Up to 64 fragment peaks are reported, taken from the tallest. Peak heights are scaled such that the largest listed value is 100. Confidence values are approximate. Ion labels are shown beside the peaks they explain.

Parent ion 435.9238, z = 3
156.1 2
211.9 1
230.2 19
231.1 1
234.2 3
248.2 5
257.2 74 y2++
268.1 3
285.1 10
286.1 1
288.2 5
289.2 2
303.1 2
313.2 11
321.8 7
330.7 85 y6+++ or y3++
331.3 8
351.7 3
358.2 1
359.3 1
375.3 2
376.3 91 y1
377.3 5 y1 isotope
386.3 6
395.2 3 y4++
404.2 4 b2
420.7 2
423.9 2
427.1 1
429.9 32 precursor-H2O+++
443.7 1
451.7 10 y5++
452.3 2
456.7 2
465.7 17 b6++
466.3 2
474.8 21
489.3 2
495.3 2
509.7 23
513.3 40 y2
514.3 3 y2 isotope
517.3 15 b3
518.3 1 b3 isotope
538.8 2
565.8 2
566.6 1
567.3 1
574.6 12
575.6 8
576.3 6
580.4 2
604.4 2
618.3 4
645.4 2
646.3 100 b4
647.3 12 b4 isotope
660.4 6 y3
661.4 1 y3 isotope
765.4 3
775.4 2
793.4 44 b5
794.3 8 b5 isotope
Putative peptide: (tmt)-SSLEFHK(tmt)
Confidence: 99%
Formula: C54[13C]8H98N12[15N]2O16; Theoretical neutral mass: 1304.7494 Da; Share of listed intensity explained: 73%; Bonds covered: 5 of 6; Protein match: XIAP-associated factor 1 (XAF1, Q6GPH4); Protein positions: 69-75; Order not fixed by the main ion series: S1-S2

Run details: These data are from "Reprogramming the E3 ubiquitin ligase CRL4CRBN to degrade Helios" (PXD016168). Sample species: Homo sapiens. Recorded for this sample: run type: fraction series; strain: Jurkat; material: cells; health: T-cell acute lymphoblastic leukemia cell line; time: 4 hours; tmt channels: vehicle (DMSO) x3, ALV1 1 µM, ALV2 1 µM; fraction: 5. Digested with trypsin. Mass spectrometer: Orbitrap Fusion Lumos. Fragmentation method: CID. Fragment m/z values are accurate only to about 0.5.